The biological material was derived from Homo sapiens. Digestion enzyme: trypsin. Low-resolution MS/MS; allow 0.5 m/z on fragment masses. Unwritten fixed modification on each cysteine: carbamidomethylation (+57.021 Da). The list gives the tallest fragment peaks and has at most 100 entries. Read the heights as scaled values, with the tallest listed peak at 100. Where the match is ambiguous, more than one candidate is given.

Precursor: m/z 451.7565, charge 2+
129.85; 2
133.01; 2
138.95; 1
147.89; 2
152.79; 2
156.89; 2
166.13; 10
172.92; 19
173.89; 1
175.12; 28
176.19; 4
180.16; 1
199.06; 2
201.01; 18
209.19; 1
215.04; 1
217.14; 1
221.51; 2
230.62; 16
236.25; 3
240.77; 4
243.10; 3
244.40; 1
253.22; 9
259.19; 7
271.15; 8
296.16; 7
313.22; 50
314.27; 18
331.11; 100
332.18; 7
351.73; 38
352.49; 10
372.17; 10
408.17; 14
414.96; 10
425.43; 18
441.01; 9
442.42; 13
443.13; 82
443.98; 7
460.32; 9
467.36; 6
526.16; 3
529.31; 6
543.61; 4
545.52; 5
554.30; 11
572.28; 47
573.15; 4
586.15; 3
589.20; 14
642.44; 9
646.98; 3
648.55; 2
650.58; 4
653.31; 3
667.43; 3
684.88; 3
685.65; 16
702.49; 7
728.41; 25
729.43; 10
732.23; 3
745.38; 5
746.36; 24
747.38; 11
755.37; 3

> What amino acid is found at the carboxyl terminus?
R (arginine).

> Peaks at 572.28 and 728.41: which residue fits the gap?
The residue matching the gap of 156.13 is arginine (R), residue mass 156.10.

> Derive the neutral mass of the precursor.
901.498 Da, found by subtracting 1.00728 from the m/z and multiplying the difference by 2.

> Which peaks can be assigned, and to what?
175.12: y_1 | 331.11: y_2 | 460.32: y_3 | 589.20: y_4 | 702.49: y_5 | 351.73: y_5^2 | 408.17: y_6^2 | 201.01: b_2 | 572.28: b_5 | 728.41: b_6 | 313.22: y_2-H2O | 296.16: b_3-H2O | 554.30: b_5-H2O | 172.92: a_2 | 573.15: b_5 13C | 729.43: b_6 13C

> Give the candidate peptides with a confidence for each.
#1 SLLEERR: 0.99

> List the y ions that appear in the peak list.
y1, y2, y3, y4, y5 and y6.

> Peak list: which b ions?
b2, b5 and b6.